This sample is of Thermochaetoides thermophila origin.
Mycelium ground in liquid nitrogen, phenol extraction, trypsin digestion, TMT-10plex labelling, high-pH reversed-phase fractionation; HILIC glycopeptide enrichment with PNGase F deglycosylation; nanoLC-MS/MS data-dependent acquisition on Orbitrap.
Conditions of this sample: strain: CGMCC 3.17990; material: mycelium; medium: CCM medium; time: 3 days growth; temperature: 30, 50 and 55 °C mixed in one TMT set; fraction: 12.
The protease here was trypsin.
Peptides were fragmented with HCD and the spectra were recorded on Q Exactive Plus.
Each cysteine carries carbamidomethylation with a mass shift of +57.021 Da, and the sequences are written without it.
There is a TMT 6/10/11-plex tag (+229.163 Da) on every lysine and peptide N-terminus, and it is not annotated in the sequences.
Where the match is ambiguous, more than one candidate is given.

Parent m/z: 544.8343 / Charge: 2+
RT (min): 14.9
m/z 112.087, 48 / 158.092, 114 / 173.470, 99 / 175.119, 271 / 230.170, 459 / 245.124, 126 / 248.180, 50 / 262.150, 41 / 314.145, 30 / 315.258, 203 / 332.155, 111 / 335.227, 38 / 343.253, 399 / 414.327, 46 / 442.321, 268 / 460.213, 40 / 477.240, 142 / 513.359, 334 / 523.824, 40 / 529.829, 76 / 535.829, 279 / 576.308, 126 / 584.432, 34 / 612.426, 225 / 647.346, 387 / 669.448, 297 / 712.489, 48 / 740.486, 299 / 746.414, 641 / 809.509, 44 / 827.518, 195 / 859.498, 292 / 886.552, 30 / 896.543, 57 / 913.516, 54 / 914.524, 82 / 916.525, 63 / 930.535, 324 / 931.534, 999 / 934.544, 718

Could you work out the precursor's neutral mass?
From (m/z − 1.00728) × 2 we get 1087.654 Da.

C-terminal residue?
It is arginine (R).

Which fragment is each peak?
m/z 175.12: y1
m/z 262.15: y2
m/z 477.24: y5
m/z 576.31: y6
m/z 647.35: y7
m/z 746.41: y8
m/z 343.25: b1
m/z 442.32: b2
m/z 513.36: b3
m/z 612.43: b4
m/z 669.45: b5
m/z 740.49: b6
m/z 827.52: b7
m/z 158.09: y1-NH3
m/z 245.12: y2-NH3
m/z 332.16: y3-NH3
m/z 460.21: y5-NH3
m/z 809.51: b7-H2O
m/z 896.54: b8-H2O
m/z 315.26: a1
m/z 414.33: a2
m/z 584.43: a4
m/z 712.49: a6
m/z 535.83: precursor-H2O^2
m/z 112.09: imm(R-NH3)
m/z 230.17: cleaved tag

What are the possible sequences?
LVAVGASSR (confidence 99%)

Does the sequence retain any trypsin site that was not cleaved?
No.